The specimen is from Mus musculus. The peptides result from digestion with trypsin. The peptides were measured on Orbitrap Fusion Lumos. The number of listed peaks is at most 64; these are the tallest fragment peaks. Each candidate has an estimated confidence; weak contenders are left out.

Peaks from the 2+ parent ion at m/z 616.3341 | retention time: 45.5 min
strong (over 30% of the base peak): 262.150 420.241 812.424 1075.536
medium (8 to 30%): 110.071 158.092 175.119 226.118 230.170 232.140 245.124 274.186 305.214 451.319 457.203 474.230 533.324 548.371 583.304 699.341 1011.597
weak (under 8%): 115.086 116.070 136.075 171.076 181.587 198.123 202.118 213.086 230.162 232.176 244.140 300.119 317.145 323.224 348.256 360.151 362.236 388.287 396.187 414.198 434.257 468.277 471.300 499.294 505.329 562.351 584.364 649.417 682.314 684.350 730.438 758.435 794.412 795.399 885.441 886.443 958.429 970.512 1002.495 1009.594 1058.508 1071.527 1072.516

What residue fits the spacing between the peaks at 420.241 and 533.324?
A gap of 113.083 fits leucine or isoleucine (L/I), residue mass 113.084.

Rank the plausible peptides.
[TMTpro]-DLPQPDSR (confidence 0.99)

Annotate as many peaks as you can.
175.119 = y1 +R, 262.150 = y2 +S, 474.230 = y4 +PD, 699.341 = y6 +PQ, 812.424 = y7 +L, 420.241 = b1 +[TMTpro]-D, 533.324 = b2 +L, 758.435 = b4 +PQ, 970.512 = b6 +PD, 158.092 = y1-NH3, 244.140 = y2-H2O, 245.124 = y2-NH3, 360.151 = y3-NH3, 457.203 = y4-NH3, 682.314 = y6-NH3, 794.412 = y7-H2O, 795.399 = y7-NH3, 505.329 = a2, 730.438 = a4, 198.123 = internal PQ-CO, 213.086 = internal PD, 226.118 = internal PQ, 300.119 = internal PDS, 305.214 = tag ion

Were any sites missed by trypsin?
No.

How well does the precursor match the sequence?
From the calculated m/z, 616.3337, an error of +0.6 ppm follows.

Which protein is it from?
YLP motif-containing protein 1 (Ylpm1, D3YWX2), residues 995 to 1002.

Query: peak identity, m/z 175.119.
m/z 175.119, ion y1, the last residue (R), charge 1+.